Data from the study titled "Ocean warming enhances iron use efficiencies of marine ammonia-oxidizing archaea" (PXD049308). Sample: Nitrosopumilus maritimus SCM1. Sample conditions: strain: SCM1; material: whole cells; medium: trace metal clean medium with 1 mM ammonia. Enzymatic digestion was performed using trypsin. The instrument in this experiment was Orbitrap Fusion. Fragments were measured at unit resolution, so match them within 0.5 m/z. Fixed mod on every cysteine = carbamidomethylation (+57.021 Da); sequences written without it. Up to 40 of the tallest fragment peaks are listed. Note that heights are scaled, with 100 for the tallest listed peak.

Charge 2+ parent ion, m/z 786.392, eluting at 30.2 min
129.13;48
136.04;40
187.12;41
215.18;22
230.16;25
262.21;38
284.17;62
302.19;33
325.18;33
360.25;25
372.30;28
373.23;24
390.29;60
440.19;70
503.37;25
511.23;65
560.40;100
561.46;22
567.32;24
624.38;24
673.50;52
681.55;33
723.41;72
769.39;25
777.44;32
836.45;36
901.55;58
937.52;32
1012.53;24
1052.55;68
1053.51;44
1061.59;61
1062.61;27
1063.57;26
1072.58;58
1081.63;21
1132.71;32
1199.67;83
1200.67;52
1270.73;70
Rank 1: (pyro)-QVNDACDILGIKDK
Estimated probability: 0.99
Other possibilities: none
Calculated monoisotopic mass: 1570.7661 Da; Bonds covered: 10 of 13; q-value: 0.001; Precursor neutral mass: 1570.769 Da
Peak labels: 129.13 (y(1)-H2O+); 262.21 (y(2)+); 325.18 (b(3)+); 372.30 (y(3)-H2O+); 390.29 (y(3)+); 440.19 (b(4)+); 503.37 (y(4)+); 511.23 (b(5)+); 560.40 (y(5)+); 561.46 (y(5)+ iso1); 624.38 (y(11)++); 673.50 (y(6)+); 681.55 (y(12)++); 769.39 (b(7)-NH3+ or y(7)-NH3+); 777.44 (precursor-H2O++); 901.55 (y(8)+); 1012.53 (b(9)+); 1061.59 (y(9)+); 1062.61 (y(9)+ iso1); 1132.71 (y(10)+)